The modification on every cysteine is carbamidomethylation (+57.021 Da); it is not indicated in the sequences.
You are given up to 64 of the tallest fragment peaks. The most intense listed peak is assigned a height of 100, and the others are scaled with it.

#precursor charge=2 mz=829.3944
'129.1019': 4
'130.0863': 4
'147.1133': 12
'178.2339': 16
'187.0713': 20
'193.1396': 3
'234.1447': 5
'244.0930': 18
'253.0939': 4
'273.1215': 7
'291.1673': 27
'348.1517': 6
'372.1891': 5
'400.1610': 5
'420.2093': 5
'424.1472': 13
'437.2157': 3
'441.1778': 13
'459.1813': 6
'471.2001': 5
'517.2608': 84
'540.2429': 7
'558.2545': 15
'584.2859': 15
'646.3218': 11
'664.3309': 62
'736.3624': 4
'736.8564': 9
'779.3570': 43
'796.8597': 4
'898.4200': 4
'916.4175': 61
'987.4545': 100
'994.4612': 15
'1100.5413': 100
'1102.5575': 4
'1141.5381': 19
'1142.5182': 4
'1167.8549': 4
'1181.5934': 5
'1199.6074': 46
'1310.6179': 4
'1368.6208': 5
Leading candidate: GEGSQVIAHDFPEGSK, 0.99
Molecular formula: C71H108N20O26 | Explained intensity: 89% | Backbone bonds with an ion: 13 of 15 | Measured neutral mass: 1656.774 Da | Order not fixed by the main ion series: G1-E2, S4-Q5
Ions assigned:
'129.1019': 4 y1-18
'130.0863': 4 y1-17
'147.1133': 12 y1
'178.2339': 16 ?
'187.0713': 20 b2
'193.1396': 3 ?
'234.1447': 5 y2
'244.0930': 18 b3
'253.0939': 4 internal-HD
'273.1215': 7 internal-GSQ
'291.1673': 27 y3
'348.1517': 6 ?
'372.1891': 5 internal-GSQV
'400.1610': 5 internal-HDF
'420.2093': 5 y4
'424.1472': 13 ?
'437.2157': 3 internal-IAHD
'441.1778': 13 b5-18
'459.1813': 6 b5
'471.2001': 5 internal-AHDF
'517.2608': 84 y5
'540.2429': 7 b6-18
'558.2545': 15 b6
'584.2859': 15 ?
'646.3218': 11 y6-18
'664.3309': 62 y6
'736.3624': 4 y14^2
'736.8564': 9 ?
'779.3570': 43 y7
'796.8597': 4 ?
'898.4200': 4 ?
'916.4175': 61 y8
'987.4545': 100 y9
'994.4612': 15 b10
'1100.5413': 100 y10
'1102.5575': 4 ?
'1141.5381': 19 b11
'1142.5182': 4 ?
'1167.8549': 4 ?
'1181.5934': 5 y11-18
'1199.6074': 46 y11
'1310.6179': 4 ?
'1368.6208': 5 ?

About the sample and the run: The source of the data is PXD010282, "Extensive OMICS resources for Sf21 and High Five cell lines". Organisms in this study: Spodoptera frugiperda and Trichoplusia ni. Sample conditions: strain: High Five; material: cells; extract: tryptic peptides, high pH reversed-phase prefractionated; method: MaxQuant Andromeda peak list, HCD FTMS. Digestion protease: trypsin. These are deconvoluted peaks, so an ion of higher charge, the precursor included, can appear at its 1+ m/z.